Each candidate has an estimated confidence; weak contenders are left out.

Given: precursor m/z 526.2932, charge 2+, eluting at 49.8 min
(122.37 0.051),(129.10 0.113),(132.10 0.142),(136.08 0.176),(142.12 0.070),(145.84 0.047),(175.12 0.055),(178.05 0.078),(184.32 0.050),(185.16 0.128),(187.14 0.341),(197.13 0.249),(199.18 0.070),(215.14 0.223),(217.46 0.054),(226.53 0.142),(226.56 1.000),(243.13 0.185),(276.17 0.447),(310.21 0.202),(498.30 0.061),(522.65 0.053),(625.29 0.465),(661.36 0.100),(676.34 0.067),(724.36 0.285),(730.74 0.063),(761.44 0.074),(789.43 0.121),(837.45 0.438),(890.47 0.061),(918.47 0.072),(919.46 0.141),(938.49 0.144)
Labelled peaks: imm. Y 136.08, y1 175.12, a2 187.14, b2-H2O 197.13, b2 215.14, y2 276.17, b3-H2O 310.21, y5 625.29, y6 724.36, y7 837.45, y8 938.49
Rank 1: ITLVYADTR
Confidence: almost certain
Other possibilities: nothing close
Modifications: none | Chemical formula: C47H78N12O15 | Theoretical neutral mass: 1050.5710 Da | Precursor error: +0.8 ppm | Matched intensity: 51% | Bonds covered: 6 of 8 | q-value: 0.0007 | Source protein: Branched-chain amino acid ABC transporter substrate-binding protein (CBS1_05020, A0ABX5QRP7) | Position in protein: 58-66 | Stretches of unproven order: Y5-D7

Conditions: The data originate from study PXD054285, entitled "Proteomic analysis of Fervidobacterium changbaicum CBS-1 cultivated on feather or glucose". The sample was sourced from Fervidobacterium changbaicum. Sample conditions: strain: CBS-1; genome: CP026721. The sample was digested using trypsin. Instrument of acquisition: Orbitrap Exploris 480.